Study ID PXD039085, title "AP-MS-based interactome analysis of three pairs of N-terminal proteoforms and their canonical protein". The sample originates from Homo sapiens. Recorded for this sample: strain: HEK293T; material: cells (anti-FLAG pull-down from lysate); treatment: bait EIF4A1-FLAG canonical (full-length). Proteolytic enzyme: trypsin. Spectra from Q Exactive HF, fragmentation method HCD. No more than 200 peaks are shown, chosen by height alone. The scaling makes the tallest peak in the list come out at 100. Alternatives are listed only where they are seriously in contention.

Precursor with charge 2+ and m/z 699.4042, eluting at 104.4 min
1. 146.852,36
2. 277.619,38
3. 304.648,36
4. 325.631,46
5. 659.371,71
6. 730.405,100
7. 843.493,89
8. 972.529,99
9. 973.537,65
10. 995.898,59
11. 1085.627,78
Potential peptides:
- AGALLELAEELLR (0.90)
PTMs: none
Molecular formula: C62H108N16O20
Matched intensity: 70%
Protein match: T-complex protein 1 subunit theta (CCT8, P50990)
Protein positions: 108-120
Organism: Homo sapiens
Observed mass: 1396.794 Da
Cleavage: one end was not made by the enzyme
Assignments: y6 730.41; y8 972.53; y7 843.49; y9 1085.63; y5 659.37; y8+i 973.54